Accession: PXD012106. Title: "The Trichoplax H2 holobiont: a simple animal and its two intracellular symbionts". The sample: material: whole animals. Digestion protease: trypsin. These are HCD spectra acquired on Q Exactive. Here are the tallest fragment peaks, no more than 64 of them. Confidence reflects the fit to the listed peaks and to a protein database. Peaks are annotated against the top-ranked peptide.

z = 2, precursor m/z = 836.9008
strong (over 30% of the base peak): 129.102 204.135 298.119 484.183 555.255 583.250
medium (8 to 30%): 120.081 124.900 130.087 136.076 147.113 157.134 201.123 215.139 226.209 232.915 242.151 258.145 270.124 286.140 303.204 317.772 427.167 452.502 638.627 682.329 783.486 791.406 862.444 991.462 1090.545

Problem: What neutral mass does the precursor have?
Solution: 1671.787 Da, calculated as (m/z − 1.00728) × 2.

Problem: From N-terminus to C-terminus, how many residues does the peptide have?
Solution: 16 residues long.

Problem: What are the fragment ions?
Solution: y1 = 147.11, y2 = 204.14, y3 = 303.20, y8 = 791.41, y9 = 862.44, y11 = 1090.55, b2 = 298.12, b3 = 427.17, b4 = 484.18, b5 = 583.25, b6 = 682.33, y1-H2O = 129.10, y1-NH3 = 130.09, a2 = 270.12, a5 = 555.26, int. EGV = 286.14

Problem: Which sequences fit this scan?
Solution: [Gln->pyro-Glu]-QWEGVVEAAGM[Oxidation]NVVGK (99%)